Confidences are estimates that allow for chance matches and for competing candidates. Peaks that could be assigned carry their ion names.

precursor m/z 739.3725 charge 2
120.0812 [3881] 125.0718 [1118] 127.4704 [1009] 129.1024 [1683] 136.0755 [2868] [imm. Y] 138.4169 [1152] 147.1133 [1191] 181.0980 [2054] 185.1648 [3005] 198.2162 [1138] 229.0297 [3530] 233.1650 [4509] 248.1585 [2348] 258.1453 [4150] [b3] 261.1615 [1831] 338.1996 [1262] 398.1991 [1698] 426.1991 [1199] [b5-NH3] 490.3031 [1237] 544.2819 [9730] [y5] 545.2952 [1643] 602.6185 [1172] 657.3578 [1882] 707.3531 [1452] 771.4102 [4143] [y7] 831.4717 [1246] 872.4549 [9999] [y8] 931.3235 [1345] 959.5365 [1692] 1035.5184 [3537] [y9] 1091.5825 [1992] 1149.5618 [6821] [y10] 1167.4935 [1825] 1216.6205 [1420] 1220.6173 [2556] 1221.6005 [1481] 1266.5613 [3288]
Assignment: SGLANYTNLPQGSR
Posterior probability: 99%
PTMs: none; Chemical formula: C62H100N20O22; Error: -1.1 ppm; Explained intensity: 43%; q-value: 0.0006; Protein: Solute carrier family 12 member 5 (SLC12A5, Q9H2X9); Location: 86-99; Observed mass: 1476.730 Da

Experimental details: The sample was prepared from Homo sapiens. Sample conditions: material: frontal cortex; clinical group: Alzheimer's disease. Proteins were cut into peptides with trypsin. Tandem mass spectra were obtained on Orbitrap Eclipse by means of HCD fragmentation.